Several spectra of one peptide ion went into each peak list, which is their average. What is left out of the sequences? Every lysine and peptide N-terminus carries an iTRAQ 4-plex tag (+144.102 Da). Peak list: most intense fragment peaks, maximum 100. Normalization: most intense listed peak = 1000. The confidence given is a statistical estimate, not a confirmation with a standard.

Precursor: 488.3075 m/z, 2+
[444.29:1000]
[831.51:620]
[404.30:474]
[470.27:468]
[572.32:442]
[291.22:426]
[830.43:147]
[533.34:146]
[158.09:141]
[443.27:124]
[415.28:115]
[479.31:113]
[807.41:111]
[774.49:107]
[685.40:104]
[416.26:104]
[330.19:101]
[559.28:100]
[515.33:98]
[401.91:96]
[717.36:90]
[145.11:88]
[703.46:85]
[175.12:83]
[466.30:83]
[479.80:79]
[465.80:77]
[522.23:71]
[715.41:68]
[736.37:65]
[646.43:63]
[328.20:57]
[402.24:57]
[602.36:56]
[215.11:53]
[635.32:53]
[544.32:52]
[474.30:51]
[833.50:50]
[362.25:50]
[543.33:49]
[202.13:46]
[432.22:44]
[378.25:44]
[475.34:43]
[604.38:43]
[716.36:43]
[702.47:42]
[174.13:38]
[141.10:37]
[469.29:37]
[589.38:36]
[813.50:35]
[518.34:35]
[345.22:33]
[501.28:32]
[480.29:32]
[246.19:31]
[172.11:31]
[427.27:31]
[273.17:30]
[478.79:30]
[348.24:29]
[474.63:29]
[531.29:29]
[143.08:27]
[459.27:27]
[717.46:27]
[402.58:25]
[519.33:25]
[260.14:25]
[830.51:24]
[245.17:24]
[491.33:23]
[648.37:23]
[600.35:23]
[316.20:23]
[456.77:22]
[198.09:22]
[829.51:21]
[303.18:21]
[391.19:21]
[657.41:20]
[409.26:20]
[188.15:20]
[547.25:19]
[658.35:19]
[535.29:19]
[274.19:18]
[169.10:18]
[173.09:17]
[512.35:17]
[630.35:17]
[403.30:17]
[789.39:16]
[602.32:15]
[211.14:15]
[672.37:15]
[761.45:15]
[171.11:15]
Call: GAGLEIK, probability 0.99
Mods: only the fixed ones; Elemental formula: C38[13C]6H78N10[15N]2O12; Matched intensity: 34%; Backbone bonds with an ion: 6 of 6; Residues the ladder does not order: none
What each peak is: 145.11 is whole tag, 174.13 is a1, 202.13 is b1, 245.17 is a2, 273.17 is b2, 274.19 is y1-NH3, 291.22 is y1, 330.19 is b3, 404.30 is y2, 415.28 is a4, 443.27 is b4, 479.31 is p-H2O^2, 479.80 is p-H2O^2 iso1, 515.33 is y3-H2O, 533.34 is y3, 544.32 is a5, 572.32 is b5, 646.43 is y4, 657.41 is a6, 685.40 is b6, 774.49 is y6

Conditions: organism=Plasmodium falciparum. The experiment used HCD for fragmentation.